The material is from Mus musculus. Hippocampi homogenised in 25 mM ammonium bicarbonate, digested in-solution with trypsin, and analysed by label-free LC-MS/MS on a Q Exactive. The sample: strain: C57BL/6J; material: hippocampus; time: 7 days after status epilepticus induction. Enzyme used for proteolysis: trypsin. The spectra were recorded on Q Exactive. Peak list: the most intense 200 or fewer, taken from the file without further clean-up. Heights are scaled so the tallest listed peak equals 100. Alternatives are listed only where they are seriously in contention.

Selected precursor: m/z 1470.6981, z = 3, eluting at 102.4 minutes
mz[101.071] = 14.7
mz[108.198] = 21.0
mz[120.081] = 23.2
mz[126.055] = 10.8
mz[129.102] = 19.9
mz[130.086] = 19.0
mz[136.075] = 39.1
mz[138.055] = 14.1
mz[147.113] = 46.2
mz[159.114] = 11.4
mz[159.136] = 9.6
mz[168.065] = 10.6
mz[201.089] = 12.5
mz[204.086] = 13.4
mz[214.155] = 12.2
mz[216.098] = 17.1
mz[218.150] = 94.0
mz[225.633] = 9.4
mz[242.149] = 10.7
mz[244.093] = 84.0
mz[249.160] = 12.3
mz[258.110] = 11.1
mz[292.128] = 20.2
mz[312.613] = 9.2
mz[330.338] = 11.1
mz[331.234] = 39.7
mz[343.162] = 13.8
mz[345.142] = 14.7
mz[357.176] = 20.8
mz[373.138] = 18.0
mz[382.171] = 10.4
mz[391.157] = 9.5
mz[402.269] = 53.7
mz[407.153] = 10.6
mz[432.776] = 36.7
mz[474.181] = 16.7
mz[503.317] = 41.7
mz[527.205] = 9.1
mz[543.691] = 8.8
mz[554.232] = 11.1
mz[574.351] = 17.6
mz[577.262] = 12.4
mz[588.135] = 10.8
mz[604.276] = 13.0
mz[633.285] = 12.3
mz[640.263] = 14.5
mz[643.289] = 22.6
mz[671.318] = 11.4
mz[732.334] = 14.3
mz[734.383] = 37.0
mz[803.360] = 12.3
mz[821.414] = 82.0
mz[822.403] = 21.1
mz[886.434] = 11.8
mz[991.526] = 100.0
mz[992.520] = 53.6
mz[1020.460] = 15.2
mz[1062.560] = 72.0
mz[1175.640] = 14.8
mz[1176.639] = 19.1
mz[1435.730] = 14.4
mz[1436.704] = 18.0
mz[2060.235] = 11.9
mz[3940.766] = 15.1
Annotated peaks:
- 991.526: y10
- 218.150: y2
- 244.093: DQ internal
- 821.414: y8
- 1062.560: y11
- 402.269: y4
- 147.113: y1
- 503.317: y5
- 331.234: y3
- 136.075: imm. Y
- 734.383: y7
- 120.081: imm. F
- 357.176: DQL internal
- 292.128: YQ internal
- 129.102: y1-H2O
- 1176.639: y12 13C
- 130.086: y1-NH3
- 574.351: y6
- 216.098: SQ internal
- 474.181: SQEE internal
- 1020.460: b9
- 1175.640: y12
- 345.142: SQE internal
- 101.071: imm. Q
- 1435.730: y14
- 343.162: VDQ internal
- 249.160: a2
- 803.360: b7-H2O
- 214.155: QL-CO internal
- 242.149: QL internal
- 407.153: NEY internal
- 391.157: FNE internal
Rank 1: YLSQEEAQAVDQELFNEYQFSVDQLMELAGLSC(+57.02)ATAIAK, probability 90%
PTMs: carbamidomethylation on C33 | Mass error: +0.1 ppm | Matched intensity: 68% | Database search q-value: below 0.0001 | Source protein: NAD(P)H-hydrate epimerase (Naxe, Q8K4Z3) | Measured neutral mass: 4409.072 Da